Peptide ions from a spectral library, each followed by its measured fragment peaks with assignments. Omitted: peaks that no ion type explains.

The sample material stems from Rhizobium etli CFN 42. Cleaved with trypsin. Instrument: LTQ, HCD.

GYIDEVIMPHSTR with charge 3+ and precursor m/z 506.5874
110.072	10 [immonium H]
136.077	48 [immonium Y]
175.120	34 [y1+]
185.166	18 [internal VI-CO]
193.098	83 [a2+]
201.124	16 [internal ID-CO]
213.161	13 [internal VI]
217.083	18 [internal DE-CO]
221.093	26 [b2+]
229.120	20 [internal ID]
245.078	36 [internal DE]
250.634	9 [y4++]
299.160	17 [y5++]
342.204	6 [internal EVI]
344.147	39 [internal DEV]
358.162	14 [internal IDE]
363.200	6 [y3+]
364.681	11 [y6++]
421.224	6 [y7++]
457.231	26 [internal IDEV]
470.758	8 [y8++]
500.259	6 [y4+]
526.274	6 [y9-H2O++]
592.793	12 [y10++]
597.313	100 [y5+]
728.354	56 [y6+]
841.439	52 [y7+]
940.507	13 [y8+]
Match confidence: near certain

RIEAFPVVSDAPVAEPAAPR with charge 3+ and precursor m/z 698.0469
120.081	4 [immonium F]
169.098	3 [internal AP]
169.134	18 [internal PV-CO]
175.120	6 [y1+]
197.129	12 [internal PV]
203.067	4 [internal SD]
256.154	4 [y5++]
268.167	7 [internal APV]
272.173	8 [y2+]
274.105	2 [internal SDA]
284.125	6 [internal DAP]
302.137	3 [internal VSD]
357.702	20 [b6++]
397.210	6 [internal PVAE]
407.236	11 [b7++]
454.256	23 [y9++]
456.771	11 [b8++]
470.275	3 [b4+]
498.258	4 [internal PVVSD]
511.301	45 [y5+]
617.343	40 [b5+]
640.344	14 [y6+]
711.381	38 [y7+]
785.470	6 [a7+]
810.449	16 [y8+]
813.465	62 [b7+]
884.538	5 [a8+]
907.503	100 [y9+]
912.534	16 [b8+]
978.538	8 [y10+]
999.566	3 [b9+]
1093.570	6 [y11+]
1114.594	37 [b10+]
1157.643	3 [a11+]
1167.618	3 [b11-H2O+]
1180.600	12 [y12+]
1185.631	39 [b11+]
1279.674	3 [y13+]
Match confidence: near certain

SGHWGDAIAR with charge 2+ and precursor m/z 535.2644
110.072	35 [immonium H]
158.093	2 [y1-NH3+]
175.120	17 [y1+]
195.089	4 [internal GH]
229.131	2 [y2-NH3+]
246.157	6 [y2+]
254.126	5 [a3+]
264.110	17 [b3-H2O+]
282.121	64 [b3+]
296.152	6 [internal HW-CO]
324.147	8 [internal HW]
430.279	20 [y4+]
440.206	9 [a4+]
454.232	2 [y8-H2O++]
463.238	53 [y8++]
468.201	9 [b4+]
491.749	6 [y9++]
496.196	1 [internal HWGD]
525.220	2 [b5+]
526.260	8 [precursor-H2O++]
545.306	6 [y5+]
602.328	70 [y6+]
640.250	3 [b6+]
711.288	3 [b7+]
771.385	2 [y7-NH3+]
788.408	100 [y7+]
824.372	2 [b8+]
925.470	2 [y8+]
Match confidence: near certain

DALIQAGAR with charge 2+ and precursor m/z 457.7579
129.067	3 [internal AG]
158.093	5 [y1-NH3+]
159.077	23 [a2+]
175.120	27 [y1+]
187.072	34 [b2+]
199.182	16 [internal LI-CO]
227.176	6 [internal LI]
242.151	5 [internal IQ]
246.157	4 [y2+]
272.161	5 [a3+]
300.157	43 [b3+]
303.179	16 [y3+]
308.184	4 [y6++]
374.216	34 [y4+]
485.248	13 [y5-NH3+]
502.275	100 [y5+]
615.360	93 [y6+]
728.445	24 [y7+]
Match confidence: near certain